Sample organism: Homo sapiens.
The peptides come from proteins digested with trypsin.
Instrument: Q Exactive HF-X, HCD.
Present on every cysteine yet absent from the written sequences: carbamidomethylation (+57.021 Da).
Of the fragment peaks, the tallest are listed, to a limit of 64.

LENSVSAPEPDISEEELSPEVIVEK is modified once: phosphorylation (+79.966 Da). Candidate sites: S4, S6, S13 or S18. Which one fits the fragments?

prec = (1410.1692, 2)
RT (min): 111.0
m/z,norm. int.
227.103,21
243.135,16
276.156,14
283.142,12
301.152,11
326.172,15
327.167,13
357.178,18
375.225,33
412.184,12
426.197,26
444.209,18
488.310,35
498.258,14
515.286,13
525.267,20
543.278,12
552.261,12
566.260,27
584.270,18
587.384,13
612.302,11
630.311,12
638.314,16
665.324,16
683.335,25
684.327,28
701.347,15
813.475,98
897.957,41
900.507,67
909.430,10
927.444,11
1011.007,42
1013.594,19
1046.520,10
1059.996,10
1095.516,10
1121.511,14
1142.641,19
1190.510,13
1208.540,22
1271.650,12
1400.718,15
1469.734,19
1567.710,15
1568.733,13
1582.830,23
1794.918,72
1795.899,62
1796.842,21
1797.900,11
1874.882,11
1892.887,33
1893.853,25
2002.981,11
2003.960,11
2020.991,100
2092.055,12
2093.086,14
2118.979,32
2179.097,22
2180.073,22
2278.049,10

S13 carries the modification: LENSVSAPEPDIS[+79.9663]EEELSPEVIVEK. Placement on S13 fits y8 at 900.507, y9 at 1013.594 and y10 at 1142.641; placement on S18 does not. S13 fits y13 at 1567.710, y16 at 1892.887 and y18 at 2118.979; the alternative, S6, fails to. The modification must be on S13, not on S4, to fit b4 at 444.209, y16 at 1892.887 and y18 at 2118.979.

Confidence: near certain
Ions assigned: int PE 227.103 | b2 243.135 | y2 276.156 | int NSV-H2O 283.142 | int NSV 301.152 | int PDI 326.172 | b3 357.178 | y3 375.225 | b4-H2O 426.197 | b4 444.209 | y4 488.310 | a5 515.286 | b5-H2O 525.267 | b5 543.278 | y5 587.384 | b6-H2O 612.302 | b6 630.311 | b7-H2O 683.335 | b7-NH3 684.327 | b7 701.347 | y7 813.475 | y16-H3PO4²⁺ 897.957 | y8 900.507 | b9-H2O 909.430 | b9 927.444 | y18-H3PO4²⁺ 1011.007 | y9 1013.594 | y19-H3PO4²⁺ 1046.520 | y18²⁺ 1059.996 | y19²⁺ 1095.516 | b11-H2O 1121.511 | y10 1142.641 | y12 1400.718 | y13-H3PO4 1469.734 | y13 1567.710 | y14-H3PO4 1582.830 | y16-H3PO4 1794.918 | y16-H2O 1874.882 | y16 1892.887 | y18-H3PO4 2020.991 | y19-H3PO4 2092.055 | y18 2118.979